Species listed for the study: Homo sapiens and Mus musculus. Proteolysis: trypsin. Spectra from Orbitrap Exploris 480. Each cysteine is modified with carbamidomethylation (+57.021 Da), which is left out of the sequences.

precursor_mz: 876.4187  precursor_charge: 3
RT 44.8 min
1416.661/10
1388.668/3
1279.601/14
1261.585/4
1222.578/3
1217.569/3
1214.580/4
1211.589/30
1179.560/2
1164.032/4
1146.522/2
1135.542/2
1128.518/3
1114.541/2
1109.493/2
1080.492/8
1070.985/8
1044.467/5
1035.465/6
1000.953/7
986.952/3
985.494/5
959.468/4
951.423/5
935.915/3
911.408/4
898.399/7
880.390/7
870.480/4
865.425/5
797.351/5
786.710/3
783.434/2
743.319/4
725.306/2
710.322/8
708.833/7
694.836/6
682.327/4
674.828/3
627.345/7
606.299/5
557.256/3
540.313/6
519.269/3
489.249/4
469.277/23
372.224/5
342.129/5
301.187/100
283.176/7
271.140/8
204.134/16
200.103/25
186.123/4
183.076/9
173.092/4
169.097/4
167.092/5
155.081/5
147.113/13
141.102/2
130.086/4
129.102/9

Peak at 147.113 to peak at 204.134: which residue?
The gap is 57.021, which matches glycine (G), residue mass 57.021.

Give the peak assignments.
301.187 → y3
1211.589 → y13
200.103 → b2
469.277 → y5
204.134 → y2
1279.601 → b14
147.113 → y1
1416.661 → b15
183.076 → b2-17
129.102 → y1-18
710.322 → b8
1070.985 → b23-18^2
271.140 → b3
708.833 → b15^2
898.399 → b10
283.176 → y3-18
880.390 → b10-18
1000.953 → b21^2
627.345 → y7
1035.465 → b22-18^2
540.313 → y6
985.494 → y11
865.425 → y18^2
155.081 → PG internal
1044.467 → b22^2
606.299 → y13^2
372.224 → y4
342.129 → PED internal
797.351 → b9
951.423 → b20^2
1261.585 → b14-18
959.468 → y20^2
130.086 → y1-17
1164.032 → b25^2
169.097 → AP internal
682.327 → a8
186.123 → y2-18
1214.580 → y26^2
1222.578 → b13
519.269 → PNLGH internal
674.828 → y14^2
1128.518 → b24^2
1388.668 → a15
1114.541 → y12
1135.542 → y24^2
141.102 → AP-28 internal
1109.493 → b12
783.434 → y9

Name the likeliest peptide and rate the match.
AQASGSAHSTPNLGHPEDSGVSAPAPGK (almost certain, 99%)

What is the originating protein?
E3 ubiquitin-protein ligase BRE1B (RNF40, O75150, Homo sapiens), residues 520 to 547.

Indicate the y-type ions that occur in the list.
y1, y2, y3, y4, y5, y6, y7, y9, y11, y12, y13, y14, y18, y20, y24 and y26.

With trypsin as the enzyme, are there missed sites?
No missed cleavages.

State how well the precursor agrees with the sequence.
Theory gives m/z 876.4197; the error is then -1.1 ppm.